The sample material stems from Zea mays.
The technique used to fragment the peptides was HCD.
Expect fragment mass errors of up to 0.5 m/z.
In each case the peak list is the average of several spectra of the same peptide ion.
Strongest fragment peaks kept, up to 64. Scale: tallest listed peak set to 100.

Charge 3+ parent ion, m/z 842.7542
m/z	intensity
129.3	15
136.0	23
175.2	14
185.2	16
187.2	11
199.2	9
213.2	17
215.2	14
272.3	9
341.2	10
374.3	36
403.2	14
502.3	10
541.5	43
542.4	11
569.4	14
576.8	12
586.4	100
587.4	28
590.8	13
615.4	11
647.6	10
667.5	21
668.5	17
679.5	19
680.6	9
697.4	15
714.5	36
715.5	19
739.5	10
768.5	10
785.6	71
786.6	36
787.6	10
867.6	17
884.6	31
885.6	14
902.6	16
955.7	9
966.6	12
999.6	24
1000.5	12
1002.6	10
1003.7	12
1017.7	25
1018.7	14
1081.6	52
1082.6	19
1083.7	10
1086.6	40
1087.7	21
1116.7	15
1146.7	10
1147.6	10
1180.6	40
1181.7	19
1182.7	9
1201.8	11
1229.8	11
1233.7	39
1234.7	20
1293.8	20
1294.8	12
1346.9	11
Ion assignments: {"y1": 175.2, "y3": 374.3, "y5": 586.4, "y6": 714.5, "y7": 785.6, "y8": 884.6, "y9": 999.6, "y10": 1086.6, "y11": 1233.7, "y12": 1346.9, "b5": 679.5, "b7": 867.6, "b8": 966.6, "b9": 1081.6, "b9++": 541.5, "b10": 1180.6, "b11": 1293.8, "b11++": 647.6, "y5-NH3": 569.4, "y6-NH3": 697.4, "y5 isotope": 587.4, "b5 isotope": 680.6, "y6 isotope": 715.5, "y7 isotope": 786.6, "y8 isotope": 885.6, "y9 isotope": 1000.5, "b9 isotope": 1082.6, "y10 isotope": 1087.7, "b10 isotope": 1181.7, "y11 isotope": 1234.7, "b11 isotope": 1294.8}
Candidates, best first:
- YRM(ox)LVGMVDVIFSDVAQPDQAR, probability 85%
- YRMLVGM(ox)VDVIFSDVAQPDQAR, probability 10%
The doubt is over which residue is modified.
Modified residues: oxidation on M3; Matched intensity: 67%